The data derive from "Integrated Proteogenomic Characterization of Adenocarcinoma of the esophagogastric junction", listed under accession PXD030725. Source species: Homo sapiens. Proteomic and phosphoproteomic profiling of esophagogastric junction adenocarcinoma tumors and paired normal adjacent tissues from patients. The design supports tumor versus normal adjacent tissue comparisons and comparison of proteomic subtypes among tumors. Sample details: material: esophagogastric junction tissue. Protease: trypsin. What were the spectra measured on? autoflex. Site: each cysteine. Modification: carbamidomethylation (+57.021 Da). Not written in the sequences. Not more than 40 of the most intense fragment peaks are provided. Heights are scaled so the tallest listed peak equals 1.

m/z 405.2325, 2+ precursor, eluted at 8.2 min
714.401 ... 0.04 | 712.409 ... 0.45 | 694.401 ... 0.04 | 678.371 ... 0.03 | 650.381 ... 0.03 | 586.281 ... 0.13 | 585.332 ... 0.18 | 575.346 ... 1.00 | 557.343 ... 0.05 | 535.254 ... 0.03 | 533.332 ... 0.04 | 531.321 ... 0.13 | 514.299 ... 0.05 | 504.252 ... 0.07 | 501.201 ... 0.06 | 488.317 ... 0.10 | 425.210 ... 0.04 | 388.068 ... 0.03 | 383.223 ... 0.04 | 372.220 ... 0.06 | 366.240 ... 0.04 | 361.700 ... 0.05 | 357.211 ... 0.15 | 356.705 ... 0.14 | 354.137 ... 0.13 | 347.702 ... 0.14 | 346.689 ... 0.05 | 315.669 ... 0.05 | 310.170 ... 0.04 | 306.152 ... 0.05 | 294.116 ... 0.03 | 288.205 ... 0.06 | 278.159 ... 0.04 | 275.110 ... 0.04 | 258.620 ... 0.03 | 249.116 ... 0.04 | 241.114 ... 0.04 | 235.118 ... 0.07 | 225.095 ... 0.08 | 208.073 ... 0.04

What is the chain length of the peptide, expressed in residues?
7 residues.

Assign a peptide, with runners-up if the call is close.
PHSVTLR
Match confidence: 0.95

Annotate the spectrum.
225.095 internal-HS, 235.118 b2, 288.205 y2, 347.702 y6-H2O 2+, 356.705 y6 2+, 372.220 y3-NH3, 425.210 internal-HSVT, 488.317 y4, 504.252 b5-H2O, 557.343 y5-H2O, 575.346 y5, 694.401 y6-H2O, 712.409 y6

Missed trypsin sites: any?
Count: 0.

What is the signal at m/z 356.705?
The ion y6 2+ accounts for m/z 356.705: the last 6 residues (HSVTLR), charge 2+.

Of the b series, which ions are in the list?
b2.